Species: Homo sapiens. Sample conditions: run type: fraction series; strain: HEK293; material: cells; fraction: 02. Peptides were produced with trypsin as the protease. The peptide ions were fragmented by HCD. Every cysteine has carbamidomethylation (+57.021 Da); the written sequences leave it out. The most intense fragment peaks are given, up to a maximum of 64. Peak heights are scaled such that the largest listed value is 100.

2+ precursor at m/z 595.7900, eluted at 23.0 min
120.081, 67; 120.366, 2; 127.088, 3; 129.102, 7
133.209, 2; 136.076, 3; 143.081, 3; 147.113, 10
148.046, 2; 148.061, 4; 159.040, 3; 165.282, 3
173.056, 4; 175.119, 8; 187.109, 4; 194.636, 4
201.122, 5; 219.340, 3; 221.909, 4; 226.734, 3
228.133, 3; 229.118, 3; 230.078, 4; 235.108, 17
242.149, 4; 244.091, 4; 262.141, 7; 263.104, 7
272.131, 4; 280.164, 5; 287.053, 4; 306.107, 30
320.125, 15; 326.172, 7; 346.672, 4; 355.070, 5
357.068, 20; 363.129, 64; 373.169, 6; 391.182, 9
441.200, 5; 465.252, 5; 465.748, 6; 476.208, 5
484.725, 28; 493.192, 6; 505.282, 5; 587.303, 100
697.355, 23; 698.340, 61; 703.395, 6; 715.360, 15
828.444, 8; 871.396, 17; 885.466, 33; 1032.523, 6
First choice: [+43.0058]-DFGIQPVEDK (very high)
Modified residues: carbamylation on the N-terminus
Calculated mass: 1189.5615 Da
Cleavages seen: 8 of 9
Neutral mass: 1189.565 Da
Stretches of unproven order: P6-V7
Fragment matches: 120.081: imm F | 129.102: y1-H2O | 147.113: y1 | 159.040: b1 | 201.122: int VE-CO | 229.118: int VE | 242.149: int IQ | 262.141: y2 | 306.107: b2 | 326.172: int PVE | 363.129: b3 | 373.169: y3-H2O | 391.182: y3 | 441.200: int PVED | 476.208: b4 | 587.303: y5 | 697.355: y6-H2O | 698.340: y6-NH3 | 715.360: y6 | 828.444: y7 | 885.466: y8